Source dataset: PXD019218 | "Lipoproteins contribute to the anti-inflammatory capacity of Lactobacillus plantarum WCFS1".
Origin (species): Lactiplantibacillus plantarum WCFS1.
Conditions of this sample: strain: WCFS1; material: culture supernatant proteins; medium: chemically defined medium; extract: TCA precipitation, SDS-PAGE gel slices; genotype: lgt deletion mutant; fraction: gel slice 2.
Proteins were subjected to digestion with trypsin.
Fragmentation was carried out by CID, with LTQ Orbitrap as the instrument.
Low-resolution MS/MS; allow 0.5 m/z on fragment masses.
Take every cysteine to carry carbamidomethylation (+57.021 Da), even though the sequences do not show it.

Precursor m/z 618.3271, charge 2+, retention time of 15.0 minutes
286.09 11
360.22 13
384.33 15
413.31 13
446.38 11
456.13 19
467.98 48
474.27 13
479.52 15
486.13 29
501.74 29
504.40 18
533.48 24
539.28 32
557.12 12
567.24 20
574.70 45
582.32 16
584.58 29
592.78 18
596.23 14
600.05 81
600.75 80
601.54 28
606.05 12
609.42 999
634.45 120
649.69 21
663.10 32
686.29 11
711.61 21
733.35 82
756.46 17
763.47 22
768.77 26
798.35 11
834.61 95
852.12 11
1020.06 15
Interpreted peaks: 533.48 y5, 634.45 y6 +T, 733.35 y7 +V, 834.61 y8 +T, 486.13 b5-NH3, 584.58 b6-H2O, 609.42 precursor-H2O++
Top candidate: QSSVTVTSEVAK [almost certain]
PTMs: none | Chemical formula: C51H90N14O21 | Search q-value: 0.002 | Taxon: Lactiplantibacillus plantarum | Measured neutral mass: 1234.640 Da | Specificity: one end was not made by the enzyme | Residues the ladder does not order: Q1-V4, S8-K12